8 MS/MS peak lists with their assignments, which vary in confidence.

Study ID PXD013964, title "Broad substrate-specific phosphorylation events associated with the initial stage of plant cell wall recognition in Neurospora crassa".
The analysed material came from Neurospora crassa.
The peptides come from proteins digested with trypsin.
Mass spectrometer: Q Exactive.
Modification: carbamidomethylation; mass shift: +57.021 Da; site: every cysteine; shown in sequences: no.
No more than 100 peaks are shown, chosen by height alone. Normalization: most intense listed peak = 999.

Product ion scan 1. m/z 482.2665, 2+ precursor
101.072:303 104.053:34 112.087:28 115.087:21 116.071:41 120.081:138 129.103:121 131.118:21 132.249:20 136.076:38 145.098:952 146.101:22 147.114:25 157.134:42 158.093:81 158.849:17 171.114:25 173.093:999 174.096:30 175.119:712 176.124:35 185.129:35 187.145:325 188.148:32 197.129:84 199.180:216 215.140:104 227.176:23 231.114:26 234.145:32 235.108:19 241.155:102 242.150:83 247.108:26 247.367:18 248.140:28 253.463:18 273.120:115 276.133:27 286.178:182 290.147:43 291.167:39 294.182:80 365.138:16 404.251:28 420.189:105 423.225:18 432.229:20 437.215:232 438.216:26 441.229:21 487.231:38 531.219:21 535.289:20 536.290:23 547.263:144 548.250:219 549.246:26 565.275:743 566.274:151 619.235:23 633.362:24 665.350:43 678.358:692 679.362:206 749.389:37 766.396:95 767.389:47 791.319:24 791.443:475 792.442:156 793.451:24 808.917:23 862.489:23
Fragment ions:
175.119 → y1
290.147 → y2
437.215 → y3
565.275 → y4
678.358 → y5
791.443 → y6
862.489 → y7
173.093 → b2
286.178 → b3
158.093 → y1-NH3
273.120 → y2-NH3
420.189 → y3-NH3
547.263 → y4-H2O
548.250 → y4-NH3
423.225 → y7-NH3²⁺
145.098 → a2
157.134 → internal-AL-CO
185.129 → internal-AL
199.180 → internal-LI-CO
227.176 → internal-LI
242.150 → internal-IQ
248.140 → internal-QF-CO
276.133 → internal-QF
101.072 → imm(Q)
112.087 → imm(R-NH3)
120.081 → imm(F)
146.101 → a2+i
174.096 → b2+i
176.124 → y1+i
438.216 → y3+i
566.274 → y4+i
679.362 → y5+i
792.442 → y6+i
793.451 → y6+2i
Hits:
1) TALIQFDR | 0.99
Bonds covered: 7 of 7 | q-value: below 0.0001

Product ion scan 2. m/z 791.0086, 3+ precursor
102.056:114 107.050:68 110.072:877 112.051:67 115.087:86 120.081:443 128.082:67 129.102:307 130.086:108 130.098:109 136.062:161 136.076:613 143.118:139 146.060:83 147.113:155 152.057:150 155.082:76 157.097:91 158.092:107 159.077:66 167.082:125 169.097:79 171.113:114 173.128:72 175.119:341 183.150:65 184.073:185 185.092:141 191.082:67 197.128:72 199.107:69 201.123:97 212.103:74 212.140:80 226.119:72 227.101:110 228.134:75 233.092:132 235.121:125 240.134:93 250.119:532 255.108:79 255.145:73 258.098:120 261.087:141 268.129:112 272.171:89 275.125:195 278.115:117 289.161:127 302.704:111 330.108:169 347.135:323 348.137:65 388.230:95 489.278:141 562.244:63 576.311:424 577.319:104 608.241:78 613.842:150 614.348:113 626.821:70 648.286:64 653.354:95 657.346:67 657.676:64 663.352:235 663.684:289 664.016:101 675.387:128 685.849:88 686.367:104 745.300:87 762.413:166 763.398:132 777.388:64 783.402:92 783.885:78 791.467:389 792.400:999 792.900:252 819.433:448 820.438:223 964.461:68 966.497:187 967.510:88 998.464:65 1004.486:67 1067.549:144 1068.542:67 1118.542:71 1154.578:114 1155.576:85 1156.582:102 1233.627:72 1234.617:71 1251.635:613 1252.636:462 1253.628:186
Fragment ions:
175.119 → y1
289.161 → y3
388.230 → y4
489.278 → y5
576.311 → y6
675.387 → y7
762.413 → y8
819.433 → y9
966.497 → y10
1067.549 → y11
1154.578 → y12
1251.635 → y13
278.115 → b2
158.092 → y1-NH3
1233.627 → y13-H2O
685.849 → y14-H2O²⁺
998.464 → y20-H3PO4²⁺
261.087 → b2-NH3
347.135 → b3-H3PO4
250.119 → a2
129.102 → internal-VG-CO
157.097 → internal-VG
167.082 → internal-PS-H2O
173.128 → internal-TV-CO
185.092 → internal-PS
201.123 → internal-TV
235.121 → internal-HP
275.125 → internal-HH
110.072 → imm(H)
120.081 → imm(F)
136.076 → imm(Y)
348.137 → b3-H3PO4+i
577.319 → y6+i
820.438 → y9+i
1155.576 → y12+i
1156.582 → y12+2i
1252.636 → y13+i
Hits:
1) NYS(ph)NATDHHPSTFGSVSTVGGR | 0.65
2) NYSNAT(ph)DHHPSTFGSVSTVGGR | 0.30
Same sequence; the site is what is uncertain.

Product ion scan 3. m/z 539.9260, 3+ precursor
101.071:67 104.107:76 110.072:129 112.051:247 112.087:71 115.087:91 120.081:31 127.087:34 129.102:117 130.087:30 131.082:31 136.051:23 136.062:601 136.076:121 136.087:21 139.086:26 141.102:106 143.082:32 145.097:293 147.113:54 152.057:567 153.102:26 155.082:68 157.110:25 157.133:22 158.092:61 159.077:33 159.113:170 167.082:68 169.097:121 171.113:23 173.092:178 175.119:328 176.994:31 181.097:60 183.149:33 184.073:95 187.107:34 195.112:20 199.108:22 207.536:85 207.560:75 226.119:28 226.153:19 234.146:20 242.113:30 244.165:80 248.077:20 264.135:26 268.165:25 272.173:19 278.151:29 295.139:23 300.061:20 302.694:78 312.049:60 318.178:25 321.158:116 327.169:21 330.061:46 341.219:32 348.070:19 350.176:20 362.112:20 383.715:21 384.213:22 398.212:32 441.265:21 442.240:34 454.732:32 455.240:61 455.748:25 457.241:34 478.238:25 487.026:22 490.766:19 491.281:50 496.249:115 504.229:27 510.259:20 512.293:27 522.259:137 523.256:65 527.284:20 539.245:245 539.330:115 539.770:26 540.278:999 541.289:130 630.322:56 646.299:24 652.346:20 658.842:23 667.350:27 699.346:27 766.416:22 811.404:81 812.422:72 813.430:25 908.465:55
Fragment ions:
147.113 → y1
131.082 → y2²⁺
318.178 → y3
455.240 → y4
811.404 → y8
908.465 → y9
454.732 → y9²⁺
173.092 → b2
129.102 → y1-H2O
130.087 → y1-NH3
496.249 → y10-H3PO4²⁺
155.082 → b2-H2O
327.169 → b4-H2O
630.322 → b14-H3PO4²⁺
145.097 → a2
110.072 → imm(H)
Hits:
1) TATALAT(ph)PPATSHGNK | 0.85
2) TAT(ph)ALATPPATSHGNK | 0.10
Same sequence; the site is what is uncertain.
Bonds covered: 7 of 15

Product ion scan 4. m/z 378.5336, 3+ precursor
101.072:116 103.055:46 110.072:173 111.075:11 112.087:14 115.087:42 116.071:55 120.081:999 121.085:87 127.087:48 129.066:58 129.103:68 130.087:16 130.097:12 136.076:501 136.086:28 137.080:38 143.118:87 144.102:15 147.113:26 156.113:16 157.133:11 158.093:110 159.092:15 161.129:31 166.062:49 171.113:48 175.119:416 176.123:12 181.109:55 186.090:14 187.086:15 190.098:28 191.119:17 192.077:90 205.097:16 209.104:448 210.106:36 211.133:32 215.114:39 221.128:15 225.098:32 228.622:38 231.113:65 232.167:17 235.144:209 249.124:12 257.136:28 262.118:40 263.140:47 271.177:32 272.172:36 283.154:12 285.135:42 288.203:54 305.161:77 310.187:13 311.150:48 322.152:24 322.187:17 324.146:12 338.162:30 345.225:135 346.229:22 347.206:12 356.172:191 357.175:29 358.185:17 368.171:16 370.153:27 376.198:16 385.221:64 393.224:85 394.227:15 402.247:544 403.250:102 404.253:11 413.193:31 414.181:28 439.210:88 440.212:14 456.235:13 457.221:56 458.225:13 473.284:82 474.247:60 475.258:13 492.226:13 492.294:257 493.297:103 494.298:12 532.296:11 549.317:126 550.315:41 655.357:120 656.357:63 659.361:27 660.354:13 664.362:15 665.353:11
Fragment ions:
175.119 → y1
288.203 → y2
345.225 → y3
402.247 → y4
549.317 → y5
209.104 → b2
356.172 → b3
457.221 → b4
158.093 → y1-NH3
271.177 → y2-NH3
385.221 → y4-NH3
660.354 → y6-NH3
338.162 → b3-H2O
439.210 → b4-H2O
181.109 → a2
143.118 → internal-GI-CO
171.113 → internal-GI
205.097 → internal-FG
221.128 → internal-FT-CO
231.113 → internal-FT-H2O
249.124 → internal-FT
262.118 → internal-FGG
285.135 → internal-HF
101.072 → imm(Q)
110.072 → imm(H)
112.087 → imm(R-NH3)
120.081 → imm(F)
111.075 → imm(H)+i
121.085 → imm(F)+i
176.123 → y1+i
210.106 → b2+i
346.229 → y3+i
357.175 → b3+i
403.250 → y4+i
404.253 → y4+2i
440.212 → b4-H2O+i
458.225 → b4+i
550.315 → y5+i
Hits:
1) AHFTQFGGIR | 0.99
Bonds covered: 8 of 9 | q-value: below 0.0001

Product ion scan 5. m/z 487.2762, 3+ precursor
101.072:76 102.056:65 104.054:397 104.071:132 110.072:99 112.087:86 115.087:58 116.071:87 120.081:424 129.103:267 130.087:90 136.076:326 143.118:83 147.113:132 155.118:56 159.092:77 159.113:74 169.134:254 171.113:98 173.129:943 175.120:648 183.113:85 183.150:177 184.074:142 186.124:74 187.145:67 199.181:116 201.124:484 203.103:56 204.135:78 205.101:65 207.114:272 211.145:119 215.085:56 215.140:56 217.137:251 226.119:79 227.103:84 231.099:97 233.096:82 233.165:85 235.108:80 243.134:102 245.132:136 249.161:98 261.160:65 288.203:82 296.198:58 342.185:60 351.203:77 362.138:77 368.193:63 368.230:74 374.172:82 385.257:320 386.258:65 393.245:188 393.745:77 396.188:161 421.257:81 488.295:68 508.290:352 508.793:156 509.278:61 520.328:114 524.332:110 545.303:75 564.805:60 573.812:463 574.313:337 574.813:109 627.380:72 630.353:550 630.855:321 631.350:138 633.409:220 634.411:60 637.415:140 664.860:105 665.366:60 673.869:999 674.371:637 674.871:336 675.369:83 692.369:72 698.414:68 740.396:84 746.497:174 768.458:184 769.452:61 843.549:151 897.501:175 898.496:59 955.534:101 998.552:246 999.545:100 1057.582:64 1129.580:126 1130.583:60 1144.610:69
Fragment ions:
175.120 → y1
288.203 → y2
385.257 → y3
393.245 → y6²⁺
508.290 → y8²⁺
573.812 → y9²⁺
630.353 → y10²⁺
673.869 → y11²⁺
201.124 → b2
368.230 → y3-NH3
524.332 → y4-NH3
637.415 → y5-NH3
768.458 → y6-NH3
897.501 → y7-NH3
998.552 → y8-NH3
1129.580 → y9-NH3
564.805 → y9-H2O²⁺
664.860 → y11-H2O²⁺
183.113 → b2-H2O
296.198 → b3-H2O
173.129 → a2
183.150 → internal-PL-CO
203.103 → internal-TE-CO
205.101 → internal-MT-CO
211.145 → internal-PL
215.085 → internal-MT-H2O
217.137 → internal-LM-CO
231.099 → internal-TE
233.096 → internal-MT
245.132 → internal-LM
362.138 → internal-MTE
102.056 → imm(E)
104.054 → imm(M)
112.087 → imm(R-NH3)
386.258 → y3+i
393.745 → y6²⁺+i
508.793 → y8²⁺+i
574.313 → y9²⁺+i
574.813 → y9²⁺+2i
630.855 → y10²⁺+i
665.366 → y11-H2O²⁺+i
674.371 → y11²⁺+i
674.871 → y11²⁺+2i
675.369 → y11²⁺+3i
1130.583 → y9-NH3+i
Hits:
1) ISLMTEMLRPLR | 0.99
Bonds covered: 8 of 11 | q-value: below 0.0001

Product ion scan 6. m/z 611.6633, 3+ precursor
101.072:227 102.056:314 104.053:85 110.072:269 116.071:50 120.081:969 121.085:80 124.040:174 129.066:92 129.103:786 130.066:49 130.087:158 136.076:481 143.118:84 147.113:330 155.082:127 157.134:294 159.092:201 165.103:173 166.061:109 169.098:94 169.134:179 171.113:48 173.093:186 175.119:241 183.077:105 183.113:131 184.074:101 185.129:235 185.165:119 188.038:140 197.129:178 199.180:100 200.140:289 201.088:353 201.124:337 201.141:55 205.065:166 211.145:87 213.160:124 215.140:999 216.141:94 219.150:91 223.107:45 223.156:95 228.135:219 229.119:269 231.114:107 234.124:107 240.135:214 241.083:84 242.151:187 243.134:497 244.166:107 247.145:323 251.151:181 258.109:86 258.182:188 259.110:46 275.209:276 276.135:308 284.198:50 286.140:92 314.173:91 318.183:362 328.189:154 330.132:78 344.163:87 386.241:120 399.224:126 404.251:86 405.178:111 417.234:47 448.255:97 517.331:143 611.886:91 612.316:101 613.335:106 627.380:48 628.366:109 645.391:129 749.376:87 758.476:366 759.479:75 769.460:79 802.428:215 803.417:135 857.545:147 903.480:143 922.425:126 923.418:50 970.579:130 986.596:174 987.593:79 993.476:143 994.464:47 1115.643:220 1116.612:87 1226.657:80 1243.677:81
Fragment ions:
147.113 → y1
275.209 → y2
404.251 → y3
517.331 → y4
645.391 → y5
758.476 → y6
857.545 → y7
986.596 → y8
1115.643 → y9
1243.677 → y10
243.134 → b2
314.173 → b3
129.103 → y1-H2O
130.087 → y1-NH3
258.182 → y2-NH3
386.241 → y3-H2O
627.380 → y5-H2O
628.366 → y5-NH3
1226.657 → y10-NH3
613.335 → y10-H2O²⁺
215.140 → a2
330.132 → internal-EAE
405.178 → internal-EFQ
101.072 → imm(Q)
102.056 → imm(E)
120.081 → imm(F)
121.085 → imm(F)+i
216.141 → a2+i
759.479 → y6+i
987.593 → y8+i
Hits:
1) LEAEFQEEVLQLEKK | 0.90
Bonds covered: 12 of 14 | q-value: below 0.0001

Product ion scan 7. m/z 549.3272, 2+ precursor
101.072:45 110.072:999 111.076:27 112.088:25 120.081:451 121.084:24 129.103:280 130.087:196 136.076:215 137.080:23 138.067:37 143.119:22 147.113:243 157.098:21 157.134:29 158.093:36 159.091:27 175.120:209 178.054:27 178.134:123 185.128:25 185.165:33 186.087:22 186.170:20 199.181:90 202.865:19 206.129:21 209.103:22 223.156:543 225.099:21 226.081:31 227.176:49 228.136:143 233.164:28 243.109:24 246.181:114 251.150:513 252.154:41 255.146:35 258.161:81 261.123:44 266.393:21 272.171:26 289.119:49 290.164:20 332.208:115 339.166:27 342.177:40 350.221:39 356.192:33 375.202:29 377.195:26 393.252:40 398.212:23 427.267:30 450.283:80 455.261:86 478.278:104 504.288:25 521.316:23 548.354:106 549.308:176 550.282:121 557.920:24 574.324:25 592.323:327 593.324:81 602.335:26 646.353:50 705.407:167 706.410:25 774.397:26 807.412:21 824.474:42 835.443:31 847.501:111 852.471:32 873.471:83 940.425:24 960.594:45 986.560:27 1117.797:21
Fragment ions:
147.113 → y1
246.181 → y2
393.252 → y3
847.501 → y7
960.594 → y8
251.150 → b2
350.221 → b3
478.278 → b4
592.323 → b5
705.407 → b6
852.471 → b7
129.103 → y1-H2O
130.087 → y1-NH3
332.208 → b3-H2O
835.443 → b7-NH3
223.156 → a2
450.283 → a4
824.474 → a7
228.136 → internal-VQ
243.109 → internal-QN
342.177 → internal-VQN
356.192 → internal-QNL
375.202 → internal-NLF
455.261 → internal-LVQN
101.072 → imm(Q)
110.072 → imm(H)
120.081 → imm(F)
111.076 → imm(H)+i
121.084 → imm(F)+i
252.154 → b2+i
593.324 → b5+i
706.410 → b6+i
Hits:
1) HLVQNLFVK | 0.99
Bonds covered: 8 of 8 | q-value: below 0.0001

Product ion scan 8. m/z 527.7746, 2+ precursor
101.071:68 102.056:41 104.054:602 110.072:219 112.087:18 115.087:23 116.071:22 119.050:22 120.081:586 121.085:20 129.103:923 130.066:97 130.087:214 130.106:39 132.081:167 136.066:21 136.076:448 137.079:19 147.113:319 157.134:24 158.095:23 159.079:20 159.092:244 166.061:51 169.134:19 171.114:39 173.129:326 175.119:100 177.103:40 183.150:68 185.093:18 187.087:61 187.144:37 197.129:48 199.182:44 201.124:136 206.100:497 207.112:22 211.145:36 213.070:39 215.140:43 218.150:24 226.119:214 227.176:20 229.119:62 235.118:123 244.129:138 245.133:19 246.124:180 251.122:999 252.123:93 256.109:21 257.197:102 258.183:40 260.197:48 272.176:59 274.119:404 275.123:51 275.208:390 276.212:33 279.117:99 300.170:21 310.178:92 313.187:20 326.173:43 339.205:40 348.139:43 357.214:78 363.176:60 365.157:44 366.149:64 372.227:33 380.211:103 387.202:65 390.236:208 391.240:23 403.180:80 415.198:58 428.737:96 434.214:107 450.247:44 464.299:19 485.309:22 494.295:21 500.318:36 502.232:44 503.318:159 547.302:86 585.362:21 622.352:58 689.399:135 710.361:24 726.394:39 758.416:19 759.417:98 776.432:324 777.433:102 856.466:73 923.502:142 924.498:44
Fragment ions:
147.113 → y1
275.208 → y2
390.236 → y3
503.318 → y4
689.399 → y5
776.432 → y6
923.502 → y7
279.117 → b2
366.149 → b3
129.103 → y1-H2O
130.087 → y1-NH3
257.197 → y2-H2O
258.183 → y2-NH3
372.227 → y3-H2O
485.309 → y4-H2O
758.416 → y6-H2O
348.139 → b3-H2O
251.122 → a2
201.124 → internal-LD-CO
229.119 → internal-LD
244.129 → internal-DK
246.124 → internal-SW-CO
256.109 → internal-SW-H2O
272.176 → internal-WL-CO
274.119 → internal-SW
300.170 → internal-WL
357.214 → internal-LDK
387.202 → internal-SWL
415.198 → internal-WLD
502.232 → internal-SWLD
104.054 → imm(M)
120.081 → imm(F)
159.092 → imm(W)
121.085 → imm(F)+i
130.106 → y1-H2O+i
245.133 → internal-DK+i
252.123 → a2+i
275.123 → internal-SW+i
276.212 → y2+i
391.240 → y3+i
777.433 → y6+i
924.498 → y7+i
Hits:
1) MFSWLDKK | 0.99
Bonds covered: 7 of 7 | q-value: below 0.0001